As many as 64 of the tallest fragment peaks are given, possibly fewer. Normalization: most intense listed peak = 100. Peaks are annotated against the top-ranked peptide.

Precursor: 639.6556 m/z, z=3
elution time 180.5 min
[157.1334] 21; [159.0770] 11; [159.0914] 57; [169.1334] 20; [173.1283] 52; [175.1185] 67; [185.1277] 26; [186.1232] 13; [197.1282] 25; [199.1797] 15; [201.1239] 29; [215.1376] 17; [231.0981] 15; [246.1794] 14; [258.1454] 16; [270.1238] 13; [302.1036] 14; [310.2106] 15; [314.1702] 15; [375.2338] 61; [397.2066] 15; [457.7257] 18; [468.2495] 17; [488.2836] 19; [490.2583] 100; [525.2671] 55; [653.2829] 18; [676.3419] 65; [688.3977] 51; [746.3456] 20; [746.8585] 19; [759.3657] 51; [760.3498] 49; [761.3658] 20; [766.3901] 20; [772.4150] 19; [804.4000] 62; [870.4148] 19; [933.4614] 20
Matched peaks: y4+ at 490.2583 | y1+ at 175.1185 | y5+ at 676.3419 | y6+ at 804.4000 | y3+ at 375.2338 | imm(W) at 159.0914 | int. IS-CO at 173.1283 | int. IS at 201.1239 | b2+ at 185.1277 | a2+ at 157.1334 | y7-H2O++ at 457.7257 | int. SGL at 258.1454 | b3+ at 314.1702
Call: LAEWLDSGLQQWDISR (confidence 90%)
Molecular formula: C86H129N23O27 | Calculated monoisotopic mass: 1915.9428 Da | Matched intensity: 50% | Bond coverage: 7 of 15 | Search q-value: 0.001 | Protein: Methionine--tRNA ligase (metG, Q9HYC7) | Taxon: Pseudomonas aeruginosa

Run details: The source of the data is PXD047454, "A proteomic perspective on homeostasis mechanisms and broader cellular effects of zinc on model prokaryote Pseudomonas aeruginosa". The sample derives from Pseudomonas aeruginosa PAO1. Conditions of this sample: material: cells; medium: M9 minimal medium; time: 16 h (mid-log phase). Proteolytic enzyme: trypsin. MS instrument: Q Exactive.